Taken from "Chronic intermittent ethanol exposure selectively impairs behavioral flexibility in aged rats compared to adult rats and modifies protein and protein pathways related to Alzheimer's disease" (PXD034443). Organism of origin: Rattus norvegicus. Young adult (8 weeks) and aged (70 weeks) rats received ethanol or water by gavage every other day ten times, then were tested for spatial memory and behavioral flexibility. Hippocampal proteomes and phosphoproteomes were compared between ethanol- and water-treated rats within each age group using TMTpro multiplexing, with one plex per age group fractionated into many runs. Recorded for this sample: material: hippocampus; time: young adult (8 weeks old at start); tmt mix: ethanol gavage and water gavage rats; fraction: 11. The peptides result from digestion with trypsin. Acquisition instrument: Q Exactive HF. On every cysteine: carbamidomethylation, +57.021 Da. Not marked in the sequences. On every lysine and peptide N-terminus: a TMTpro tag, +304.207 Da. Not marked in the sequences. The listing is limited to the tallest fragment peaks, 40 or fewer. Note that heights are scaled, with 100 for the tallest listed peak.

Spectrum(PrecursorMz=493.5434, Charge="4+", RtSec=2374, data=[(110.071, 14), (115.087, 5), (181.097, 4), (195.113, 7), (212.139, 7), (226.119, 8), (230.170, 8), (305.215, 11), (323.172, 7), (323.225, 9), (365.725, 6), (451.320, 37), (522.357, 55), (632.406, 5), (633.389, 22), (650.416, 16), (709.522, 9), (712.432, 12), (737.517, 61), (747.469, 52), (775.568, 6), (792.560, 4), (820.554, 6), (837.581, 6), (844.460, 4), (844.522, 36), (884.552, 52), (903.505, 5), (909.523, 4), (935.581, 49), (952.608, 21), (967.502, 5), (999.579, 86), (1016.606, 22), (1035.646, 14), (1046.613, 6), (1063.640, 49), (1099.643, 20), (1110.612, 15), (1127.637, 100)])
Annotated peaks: {"195.113": "internal PP", "226.119": "internal QP", "305.215": "whole tag", "323.172": "internal QPP", "365.725": "y4-NH3²⁺", "451.320": "y1", "522.357": "y2", "632.406": "y3-H2O", "633.389": "y3-NH3", "650.416": "y3", "709.522": "a1", "737.517": "b1", "747.469": "y4", "820.554": "b2-CH4SO", "844.522": "y5", "884.552": "b2", "935.581": "b3-CH4SO", "999.579": "b3", "1063.640": "b4-CH4SO", "1099.643": "a4", "1110.612": "b4-NH3", "1127.637": "b4"}
Likeliest peptide: KM[Oxidation]DQPPQAK
Confidence in the match: near certain
Modified residues: oxidation on M2 | Molecular formula: C68[13C]21H150N16[15N]6O24S | Theoretical neutral mass: 1970.1441 Da | Precursor error: +0.2 ppm | Share of listed intensity explained: 82%